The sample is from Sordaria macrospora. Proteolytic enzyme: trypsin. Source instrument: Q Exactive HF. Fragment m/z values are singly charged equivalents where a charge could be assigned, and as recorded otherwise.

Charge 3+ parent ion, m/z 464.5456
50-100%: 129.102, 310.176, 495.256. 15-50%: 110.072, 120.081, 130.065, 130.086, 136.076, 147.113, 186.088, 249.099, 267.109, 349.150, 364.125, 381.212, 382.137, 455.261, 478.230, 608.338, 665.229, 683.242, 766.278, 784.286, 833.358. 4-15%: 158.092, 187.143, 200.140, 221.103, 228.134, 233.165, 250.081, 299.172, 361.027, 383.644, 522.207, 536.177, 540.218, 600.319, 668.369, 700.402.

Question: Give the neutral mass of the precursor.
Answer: A neutral mass of 1390.615 Da follows from (m/z − 1.00728) × 3.

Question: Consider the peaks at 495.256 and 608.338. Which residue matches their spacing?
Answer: Peak-to-peak difference 113.082; matches leucine or isoleucine (L/I), residue mass 113.084.

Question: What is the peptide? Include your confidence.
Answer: EHDWDTINAYK
How sure: confident

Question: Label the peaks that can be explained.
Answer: 147.113: y1; 310.176: y2; 381.212: y3; 495.256: y4; 608.338: y5; 267.109: b2; 382.137: b3; 683.242: b5; 784.286: b6; 129.102: y1-H2O; 130.086: y1-NH3; 478.230: y4-NH3; 249.099: b2-H2O; 364.125: b3-H2O; 665.229: b5-H2O; 766.278: b6-H2O; 383.644: b6-H2O^2; 158.092: int NA-CO; 186.088: int NA; 200.140: int IN-CO; 228.134: int IN; 299.172: int INA; 349.150: int NAY; 110.072: imm. H; 136.076: imm. Y

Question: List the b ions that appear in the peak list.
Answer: b2, b3, b5 and b6.

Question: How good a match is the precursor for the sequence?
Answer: The calculated m/z comes out at 464.5457, for an error of -0.3 ppm.